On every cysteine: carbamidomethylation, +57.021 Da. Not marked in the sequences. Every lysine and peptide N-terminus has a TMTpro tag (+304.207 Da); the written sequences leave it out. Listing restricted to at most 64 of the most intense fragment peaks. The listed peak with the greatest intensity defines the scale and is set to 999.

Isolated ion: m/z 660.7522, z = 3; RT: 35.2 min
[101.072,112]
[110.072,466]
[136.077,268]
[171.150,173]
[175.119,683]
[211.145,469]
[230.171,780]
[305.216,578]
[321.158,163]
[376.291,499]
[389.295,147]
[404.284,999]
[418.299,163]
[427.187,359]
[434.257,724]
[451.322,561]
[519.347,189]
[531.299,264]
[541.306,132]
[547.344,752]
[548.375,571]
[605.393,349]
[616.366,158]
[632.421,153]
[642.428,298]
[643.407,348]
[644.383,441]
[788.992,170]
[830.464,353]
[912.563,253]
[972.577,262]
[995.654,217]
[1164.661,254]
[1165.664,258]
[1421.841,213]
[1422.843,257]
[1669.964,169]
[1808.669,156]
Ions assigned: 305.216 [tag ion] | 376.291 [a1+] | 404.284 [b1+] | 427.187 [int. PDVD] | 451.322 [y1+] | 519.347 [y4++] | 548.375 [y2+] | 605.393 [y3+] | 616.366 [b3+] | 788.992 [y9++] | 830.464 [b5+] | 972.577 [int. PDVDIK]
Sequence: VPDVDIKGPK
Probability correct: 0.99
Other possibilities: -
PTMs: only the fixed ones
Calculated mass: 1979.2237 Da
Explained intensity: 38%
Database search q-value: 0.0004
Protein: AHNAK nucleoprotein (Ahnak, E9Q616)
Order taken from the database: P2-D3, V4-D5

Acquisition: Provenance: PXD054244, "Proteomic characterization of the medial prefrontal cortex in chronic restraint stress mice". Taxonomy: Mus musculus. The sample: material: medial prefrontal cortex. enzyme=trypsin. The instrument used was Orbitrap Fusion Lumos.